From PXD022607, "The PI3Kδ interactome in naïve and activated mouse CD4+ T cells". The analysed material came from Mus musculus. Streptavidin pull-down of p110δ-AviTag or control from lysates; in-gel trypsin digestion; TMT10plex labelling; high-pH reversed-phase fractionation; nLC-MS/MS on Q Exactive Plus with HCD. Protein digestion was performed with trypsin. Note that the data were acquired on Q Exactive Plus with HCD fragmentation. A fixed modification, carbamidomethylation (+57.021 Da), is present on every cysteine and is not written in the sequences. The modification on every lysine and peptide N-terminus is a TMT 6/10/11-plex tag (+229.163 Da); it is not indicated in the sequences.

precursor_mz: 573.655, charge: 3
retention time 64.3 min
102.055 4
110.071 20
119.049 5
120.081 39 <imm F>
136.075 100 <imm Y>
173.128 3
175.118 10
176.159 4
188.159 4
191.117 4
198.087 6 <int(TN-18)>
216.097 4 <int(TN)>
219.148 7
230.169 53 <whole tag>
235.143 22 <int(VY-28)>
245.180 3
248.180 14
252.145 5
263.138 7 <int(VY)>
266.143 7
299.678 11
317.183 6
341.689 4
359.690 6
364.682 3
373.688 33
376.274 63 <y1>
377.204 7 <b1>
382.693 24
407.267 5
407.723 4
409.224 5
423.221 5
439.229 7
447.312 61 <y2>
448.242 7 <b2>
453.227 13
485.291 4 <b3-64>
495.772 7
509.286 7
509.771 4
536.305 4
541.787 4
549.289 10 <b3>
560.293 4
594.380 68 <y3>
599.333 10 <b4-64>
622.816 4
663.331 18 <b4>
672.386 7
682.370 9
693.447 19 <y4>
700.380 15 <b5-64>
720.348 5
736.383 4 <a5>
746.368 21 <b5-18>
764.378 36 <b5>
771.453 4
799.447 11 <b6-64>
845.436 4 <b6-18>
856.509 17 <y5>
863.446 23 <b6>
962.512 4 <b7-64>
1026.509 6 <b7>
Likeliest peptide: M[+15.9949]ATNTVYVFAK
Match confidence: 99%
Mods: oxidation on M1
Chemical formula: C73[13C]8H129N15[15N]2O21S
Theoretical neutral mass: 1717.9479 Da
Bonds covered: 10 of 10
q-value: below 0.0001
Organism: Mus musculus
Observed mass: 1717.943 Da
Order not shown by the fragments: none